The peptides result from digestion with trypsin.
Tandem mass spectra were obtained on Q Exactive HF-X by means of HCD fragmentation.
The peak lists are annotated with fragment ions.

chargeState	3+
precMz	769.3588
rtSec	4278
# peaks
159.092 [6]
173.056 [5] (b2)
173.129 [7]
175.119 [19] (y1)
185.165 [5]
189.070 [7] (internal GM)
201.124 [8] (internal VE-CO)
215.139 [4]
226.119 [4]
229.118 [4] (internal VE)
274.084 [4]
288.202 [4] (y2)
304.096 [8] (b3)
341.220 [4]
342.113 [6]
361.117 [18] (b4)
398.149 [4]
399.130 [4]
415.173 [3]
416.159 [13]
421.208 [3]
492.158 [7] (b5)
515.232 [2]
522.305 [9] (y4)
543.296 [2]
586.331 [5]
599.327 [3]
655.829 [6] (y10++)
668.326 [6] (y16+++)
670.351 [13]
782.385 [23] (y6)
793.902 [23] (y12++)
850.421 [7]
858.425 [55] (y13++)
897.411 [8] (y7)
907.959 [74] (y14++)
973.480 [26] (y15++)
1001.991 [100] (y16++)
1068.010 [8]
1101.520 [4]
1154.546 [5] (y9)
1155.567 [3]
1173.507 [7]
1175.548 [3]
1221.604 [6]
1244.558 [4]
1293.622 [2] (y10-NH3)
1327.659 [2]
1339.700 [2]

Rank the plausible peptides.
* DGMGMVEYLRKEDMEYALR (99%)